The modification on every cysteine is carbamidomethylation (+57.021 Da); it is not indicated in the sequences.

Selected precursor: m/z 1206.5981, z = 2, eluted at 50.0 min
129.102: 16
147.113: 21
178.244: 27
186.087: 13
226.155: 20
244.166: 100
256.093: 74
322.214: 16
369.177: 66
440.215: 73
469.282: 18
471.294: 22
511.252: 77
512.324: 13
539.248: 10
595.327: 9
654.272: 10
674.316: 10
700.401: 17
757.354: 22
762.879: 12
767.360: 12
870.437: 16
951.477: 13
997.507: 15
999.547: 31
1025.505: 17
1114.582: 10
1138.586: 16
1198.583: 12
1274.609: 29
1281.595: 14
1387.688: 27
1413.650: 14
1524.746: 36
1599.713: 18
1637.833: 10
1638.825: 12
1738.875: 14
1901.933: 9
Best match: [+26.0157]-DNIAAYTLHLCDGELTQGGLPK
Match probability: 0.90
Modified residues: an acetaldehyde adduct on the N-terminus
Share of listed intensity explained: 87%
Cleavages seen: 16 of 21
Measured neutral mass: 2411.182 Da
Fragment annotation: y1 (147.113), y2 (244.166), y5 (471.294), y7 (700.401), y10 (999.547), y11 (1114.582), y12 (1274.609), y13 (1387.688), y14 (1524.746), y14 2+ (762.879), y15 (1637.833), y16 (1738.875), y17 (1901.933), y17 2+ (951.477), b2 (256.093), b3 (369.177), b4 (440.215), b5 (511.252), b6 (674.316), b9 (1025.505), b10 (1138.586), b12 (1413.650), b14 (1599.713), y1-H2O (129.102), y2-H2O (226.155), b7-H2O (757.354), b8-H2O (870.437), b11-NH3 (1281.595), a9 (997.507), internal QG (186.087), y15 isotope (1638.825)

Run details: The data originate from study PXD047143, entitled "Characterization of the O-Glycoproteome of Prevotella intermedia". The sample was taken from Prevotella intermedia ATCC 25611 = DSM 20706. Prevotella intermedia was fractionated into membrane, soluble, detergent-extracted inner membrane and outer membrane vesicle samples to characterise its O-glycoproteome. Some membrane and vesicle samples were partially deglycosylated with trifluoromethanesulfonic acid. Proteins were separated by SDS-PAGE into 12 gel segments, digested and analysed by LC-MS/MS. Conditions of this sample: strain: ATCC 25611. Digestion of the proteins employed trypsin. Data acquired on Orbitrap Fusion Lumos.